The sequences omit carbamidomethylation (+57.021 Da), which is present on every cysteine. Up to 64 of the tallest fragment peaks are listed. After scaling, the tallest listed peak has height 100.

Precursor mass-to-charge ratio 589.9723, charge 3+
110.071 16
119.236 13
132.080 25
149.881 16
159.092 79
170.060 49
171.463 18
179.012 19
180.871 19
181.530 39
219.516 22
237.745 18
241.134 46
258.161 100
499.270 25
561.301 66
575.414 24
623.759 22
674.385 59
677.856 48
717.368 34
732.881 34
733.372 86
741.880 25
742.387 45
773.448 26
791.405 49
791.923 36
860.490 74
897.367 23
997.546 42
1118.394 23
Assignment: WVQDELHSVLGLSER 0.99
Molecular formula: C78H122N22O25
Error: -0.0 ppm
Matched intensity: 60%
Cleavages seen: 9 of 14
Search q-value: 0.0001
Species: Homo sapiens
Measured neutral mass: 1766.895 Da
Explained peaks: 258.161 (a2) | 733.372 (y13-NH3(2+)) | 159.092 (Imm-W) | 860.490 (y8) | 561.301 (y5) | 674.385 (y6) | 791.405 (y14(2+)) | 677.856 (y12(2+)) | 997.546 (y9) | 732.881 (b13(2+)) | 773.448 (y7) | 499.270 (y9(2+)) | 741.880 (y13(2+)) | 110.071 (Imm-H)

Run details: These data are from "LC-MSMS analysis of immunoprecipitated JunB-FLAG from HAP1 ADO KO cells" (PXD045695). The origin of the sample is Homo sapiens. The sample: strain: HAP1; material: cells; genotype: ADO knockout, transfected with JUNB-FLAG plasmid; health: chronic myelogenous leukemia derived cell line; treatment: non-targeting control siRNA; dose: 25 nM siRNA; medium: IMDM; extract: JUNB-FLAG immunoprecipitation (Flag-Trap), Arg-C digest. Fragmentation was carried out by HCD, with Orbitrap Eclipse as the instrument.